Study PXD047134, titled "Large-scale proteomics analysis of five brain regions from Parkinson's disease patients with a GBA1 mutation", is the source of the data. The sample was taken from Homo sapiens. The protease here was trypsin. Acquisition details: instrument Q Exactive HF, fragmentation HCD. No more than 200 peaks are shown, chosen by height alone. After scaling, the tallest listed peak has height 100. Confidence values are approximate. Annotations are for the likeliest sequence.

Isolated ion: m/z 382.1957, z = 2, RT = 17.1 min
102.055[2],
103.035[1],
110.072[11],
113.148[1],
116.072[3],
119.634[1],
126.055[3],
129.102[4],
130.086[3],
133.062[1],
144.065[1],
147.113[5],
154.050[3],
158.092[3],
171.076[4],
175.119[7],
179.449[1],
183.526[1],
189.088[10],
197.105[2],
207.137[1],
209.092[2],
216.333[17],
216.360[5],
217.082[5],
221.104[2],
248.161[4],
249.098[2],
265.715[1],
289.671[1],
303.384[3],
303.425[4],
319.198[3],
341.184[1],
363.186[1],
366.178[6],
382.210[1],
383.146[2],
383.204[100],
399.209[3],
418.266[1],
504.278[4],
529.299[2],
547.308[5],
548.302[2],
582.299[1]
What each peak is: y1 +K 147.113 | y2 +T 248.161 | y3 +A 319.198 | y4 +V 418.266 | y5 +E 547.308 | b2 +SE 217.082 | y1-H2O 129.102 | y1-NH3 130.086 | y5-H2O 529.299 | a2 189.088 | imm(E) 102.055
Peptide matches: {"SEEVATK": 0.99}
Formula: C31H54N8O14 | Bonds covered: 5 of 6 | Protein's organism: Homo sapiens